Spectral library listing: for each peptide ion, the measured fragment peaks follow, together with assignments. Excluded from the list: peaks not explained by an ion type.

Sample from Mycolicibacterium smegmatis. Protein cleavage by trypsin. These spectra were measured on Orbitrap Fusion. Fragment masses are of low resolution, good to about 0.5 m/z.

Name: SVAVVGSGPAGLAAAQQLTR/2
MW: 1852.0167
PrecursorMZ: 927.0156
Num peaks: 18
159.09 147 a2
169.06 170 b2-H2O
175.16 456 y1
187.09 374 b2
258.22 999 b3
339.19 161 b4-H2O
357.27 396 b4
389.27 150 y3
716.47 153 y6
787.58 195 y7
858.56 271 y8
1028.54 208 y10
1180.75 153 a15
1196.74 333 y12
1197.61 228 y12 isotope
1253.79 450 y13
1397.81 391 y15
1398.75 192 y15 isotope
How sure: very strong

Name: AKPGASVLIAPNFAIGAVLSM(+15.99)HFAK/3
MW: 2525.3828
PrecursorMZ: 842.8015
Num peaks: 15
120.20 316 F immonium
129.14 999 y1-H2O
147.12 288 y1
297.21 284 b3
502.28 442 y4
611.45 298 b7
736.28 367 y6
830.57 284 b18-H2O++
837.49 317 b9
908.61 440 b10
909.66 288 b10 isotope
1058.59 534 y10-H2O
1059.58 405 y10-H2O isotope
1076.60 360 y10
1171.67 307 y11-H2O
How sure: very strong